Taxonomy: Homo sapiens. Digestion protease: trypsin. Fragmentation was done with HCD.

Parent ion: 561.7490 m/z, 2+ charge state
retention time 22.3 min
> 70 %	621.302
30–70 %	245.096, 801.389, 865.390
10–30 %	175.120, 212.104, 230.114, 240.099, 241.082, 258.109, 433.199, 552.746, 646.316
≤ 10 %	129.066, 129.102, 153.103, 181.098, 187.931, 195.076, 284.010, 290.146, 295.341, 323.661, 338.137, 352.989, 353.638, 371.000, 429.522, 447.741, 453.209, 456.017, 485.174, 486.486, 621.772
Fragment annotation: 621.302: y5, 245.096: int. PM(ox), 865.390: y7, 801.389: y7-CH4SO, 240.099: b2-H2O, 258.109: b2, 175.120: y1, 230.114: a2, 241.082: b2-NH3, 433.199: y7++, 552.746: parent-H2O++, 338.137: b3-NH3, 290.146: y2, 485.174: b4-NH3, 453.209: y3
Possible peptides:
1) QEPM(ox)PAYDR, 0.99
Precursor mass error: +2.0 ppm
Bond coverage: 5 of 8
Protein: Receptor-type tyrosine-protein phosphatase U (PTPRU, Q92729)
Protein's organism: Homo sapiens
Neutral mass: 1121.483 Da
Order not shown by the fragments: Q1-E2, P3-M4, P5-A6